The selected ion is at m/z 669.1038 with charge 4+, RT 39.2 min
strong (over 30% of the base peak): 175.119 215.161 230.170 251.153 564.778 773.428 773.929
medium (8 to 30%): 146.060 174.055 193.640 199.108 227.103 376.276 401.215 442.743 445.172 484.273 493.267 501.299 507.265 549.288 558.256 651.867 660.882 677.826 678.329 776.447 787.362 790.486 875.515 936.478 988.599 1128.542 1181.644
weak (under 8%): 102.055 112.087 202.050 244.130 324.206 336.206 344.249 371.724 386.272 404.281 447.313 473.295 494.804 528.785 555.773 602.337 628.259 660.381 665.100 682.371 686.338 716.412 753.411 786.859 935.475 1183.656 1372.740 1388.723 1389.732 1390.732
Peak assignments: imm. E (102.06), imm. R-NH3 (112.09), y1 (175.12), b1^2+ (193.64), int(PT) (199.11), int(PE) (227.10), cleaved tag (230.17), b2^2+ (251.15), y3^2+ (324.21), b1 (386.27), b6^2+ (442.74), int(PEW(diox)) (445.17), int(K(tmt)D) (473.30), b2-NH3 (484.27), y6^2+ (494.80), b2 (501.30), b7^2+ (507.27), b8-H2O^2+ (555.77), int(PEW(diox)I) (558.26), b8^2+ (564.78), int(EK(tmt)D) (602.34), int(PTANED) (628.26), y8-NH3^2+ (651.87), y8^2+ (660.38), y8^2+ isotope (660.88), b10^2+ (677.83), b10^2+ isotope (678.33), b4-NH3 (682.37), b5-NH3 (753.41), y10^2+ (773.43), y10^2+ isotope (773.93), y4 (776.45), b11^2+ (786.86), b11^2+ isotope (787.36), y5 (875.52), y6 (988.60), b8 (1128.54)
Assignment: (tmt)-RDPTANEDPEW(diox)ILVEK(tmt)DR [probable, 90%]
Modified residues: a TMT 6/10/11-plex tag on the N-terminus, dioxidation on W11 and a TMT 6/10/11-plex tag on K16
Molecular formula: C110[13C]8H187N29[15N]2O39
Calculated monoisotopic mass: 2672.3812 Da
Precursor error: +1.8 ppm
Bonds covered: 12 of 17
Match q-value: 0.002
Protein: Reticulocalbin-2 (Rcn2, Q8BP92)
Measured neutral mass: 2672.386 Da
Stretches of unproven order: P3-N6, P9-E10, K16-D17

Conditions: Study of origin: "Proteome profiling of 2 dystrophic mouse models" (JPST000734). The sample was obtained from Mus musculus. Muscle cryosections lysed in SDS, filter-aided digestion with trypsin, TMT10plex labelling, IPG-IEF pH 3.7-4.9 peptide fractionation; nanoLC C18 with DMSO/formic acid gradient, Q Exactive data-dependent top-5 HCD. The sample: strain: C57BL/6 background; material: tibialis anterior muscle; health: mixed: healthy and Duchenne muscular dystrophy models; time: 80 weeks of age; multiplexed genotypes: wild type, mdx, mdx52 (3 mice each); fraction: IEF fraction 34. The protease here was trypsin. Which instrument and fragmentation? Q Exactive and HCD.